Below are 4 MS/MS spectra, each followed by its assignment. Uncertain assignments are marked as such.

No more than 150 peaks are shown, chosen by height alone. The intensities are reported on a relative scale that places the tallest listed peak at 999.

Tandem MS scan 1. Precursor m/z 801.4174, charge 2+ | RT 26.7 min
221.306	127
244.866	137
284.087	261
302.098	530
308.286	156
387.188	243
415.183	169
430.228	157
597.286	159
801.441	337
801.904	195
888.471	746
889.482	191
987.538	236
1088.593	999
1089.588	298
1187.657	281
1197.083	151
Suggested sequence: EGDIVTVGQCRPLSK (prob. 90%)
Modifications: none
Annotated peaks:
- b3-H2O+, 284.09
- b3+, 302.10
- a4+, 387.19
- b4+, 415.18
- b6-H2O+, 597.29
- y8+, 888.47
- y8+ M+1, 889.48
- y9+, 987.54
- y10+, 1088.59
- y10+ M+1, 1089.59
- y11+, 1187.66

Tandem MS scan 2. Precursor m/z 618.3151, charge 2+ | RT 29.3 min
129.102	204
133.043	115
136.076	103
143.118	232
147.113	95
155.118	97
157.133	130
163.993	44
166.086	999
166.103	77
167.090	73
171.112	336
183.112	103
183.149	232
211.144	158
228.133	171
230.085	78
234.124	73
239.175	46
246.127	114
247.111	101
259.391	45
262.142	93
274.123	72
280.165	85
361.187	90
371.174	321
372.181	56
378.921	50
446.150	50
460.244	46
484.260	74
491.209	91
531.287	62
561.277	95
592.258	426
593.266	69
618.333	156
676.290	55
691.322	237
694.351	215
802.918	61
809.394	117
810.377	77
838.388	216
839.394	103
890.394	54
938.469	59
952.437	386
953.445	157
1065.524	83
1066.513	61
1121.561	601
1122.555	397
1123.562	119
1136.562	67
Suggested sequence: VAINFVTNDDK (prob. 99%)
Modifications: none
Annotated peaks:
- y1-H2O+, 129.10
- a2+, 143.12
- y1+, 147.11
- b2+, 171.11
- y2+, 262.14
- int. NFV, 361.19
- int. TNDD, 446.15
- y4+, 491.21
- y5+, 592.26
- y5+ M+1, 593.27
- y6+, 691.32
- y7+, 838.39
- y7+ M+1, 839.39
- y8+, 952.44
- y8+ M+1, 953.45
- y9+, 1065.52
- y10+, 1136.56

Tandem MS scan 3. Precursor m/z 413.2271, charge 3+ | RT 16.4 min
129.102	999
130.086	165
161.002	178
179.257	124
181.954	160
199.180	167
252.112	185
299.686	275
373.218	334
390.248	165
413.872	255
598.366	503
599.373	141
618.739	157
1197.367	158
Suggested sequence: no confident match

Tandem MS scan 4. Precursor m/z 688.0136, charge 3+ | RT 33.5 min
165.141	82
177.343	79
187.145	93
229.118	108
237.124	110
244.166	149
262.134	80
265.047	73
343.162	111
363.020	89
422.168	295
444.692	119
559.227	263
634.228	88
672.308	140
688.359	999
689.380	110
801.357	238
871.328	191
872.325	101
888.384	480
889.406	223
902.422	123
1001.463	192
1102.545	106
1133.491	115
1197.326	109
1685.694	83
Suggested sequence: LDNLKGTFATLSELHC[+57.0215]DK (prob. 90%)
Modifications: carbamidomethylation on C16
Annotated peaks:
- b2+, 229.12
- y2+, 262.13
- b3+, 343.16
- y3+, 422.17
- y7++, 444.69
- y4+, 559.23
- y5+, 672.31
- y6+, 801.36
- y7+, 888.38
- y8+, 1001.46

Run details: Protease used: trypsin. Fragmentation mode: HCD.